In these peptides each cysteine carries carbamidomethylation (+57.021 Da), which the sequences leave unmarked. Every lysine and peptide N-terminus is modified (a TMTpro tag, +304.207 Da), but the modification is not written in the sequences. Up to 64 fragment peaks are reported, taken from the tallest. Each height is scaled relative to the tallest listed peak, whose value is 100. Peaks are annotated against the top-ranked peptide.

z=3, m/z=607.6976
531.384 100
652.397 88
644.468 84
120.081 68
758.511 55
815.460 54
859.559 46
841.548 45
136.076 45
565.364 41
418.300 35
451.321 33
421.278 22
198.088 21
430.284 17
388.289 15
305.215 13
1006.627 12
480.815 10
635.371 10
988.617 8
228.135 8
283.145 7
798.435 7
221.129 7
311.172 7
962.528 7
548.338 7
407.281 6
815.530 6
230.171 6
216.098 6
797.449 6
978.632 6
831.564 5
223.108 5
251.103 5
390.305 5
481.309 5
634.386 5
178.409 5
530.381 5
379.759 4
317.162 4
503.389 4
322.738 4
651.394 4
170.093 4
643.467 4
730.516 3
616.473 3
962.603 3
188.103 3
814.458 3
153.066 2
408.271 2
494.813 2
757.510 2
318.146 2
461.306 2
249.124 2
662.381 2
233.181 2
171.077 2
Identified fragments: y1 (451.321) | y2 (565.364) | y3 (652.397) | y4 (815.460) | y5 (962.528) | b1 (418.300) | b2 (531.384) | b3 (644.468) | b4 (758.511) | b5 (859.559) | b6 (1006.627) | y2-NH3 (548.338) | y3-H2O (634.386) | y3-NH3 (635.371) | y4-H2O (797.449) | y4-NH3 (798.435) | b5-H2O (841.548) | b6-H2O (988.617) | a1 (390.305) | a2 (503.389) | a3 (616.473) | a4 (730.516) | a5 (831.564) | a6 (978.632) | internal-NT-CO (188.103) | internal-NT-H2O (198.088) | internal-NT (216.098) | internal-TF-CO (221.129) | internal-YS-CO (223.108) | internal-IN (228.135) | internal-TF (249.124) | internal-YS (251.103) | immonium F (120.081) | immonium Y (136.076) | cleaved tag (305.215)
Interpretation: LIINTFYSNK
ID confidence: very strong, 99%
Other contenders: -
Modifications: only the fixed ones; Calculated monoisotopic mass: 1820.0693 Da; Precursor mass error: +0.9 ppm; Share of listed intensity explained: 84%; Backbone bonds with an ion: 9 of 9; Observed mass: 1820.071 Da; Termini: one end was not made by the enzyme

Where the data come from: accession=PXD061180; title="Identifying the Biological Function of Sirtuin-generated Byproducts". Sample from Homo sapiens. HCT116 NP-40 lysates treated 30 min with 1 mM metabolite or water, heated 48-58 °C, soluble fraction pooled, SP3 trypsin/LysC digestion, TMTpro labelling, basic RP fractionation (12 fractions), nanoLC-MS/MS on Orbitrap Fusion Lumos, HCD MS2. Recorded for this sample: strain: HCT116; material: cell lysate; extract: soluble fraction after 48-58 °C heat gradient; multiplexed treatments: water control, O-acetyl-ADP-ribose, ADP-ribose, nicotinamide, NAD, AMP (1 mM each). Protein cleavage by trypsin. These are HCD spectra acquired on Orbitrap Fusion Lumos.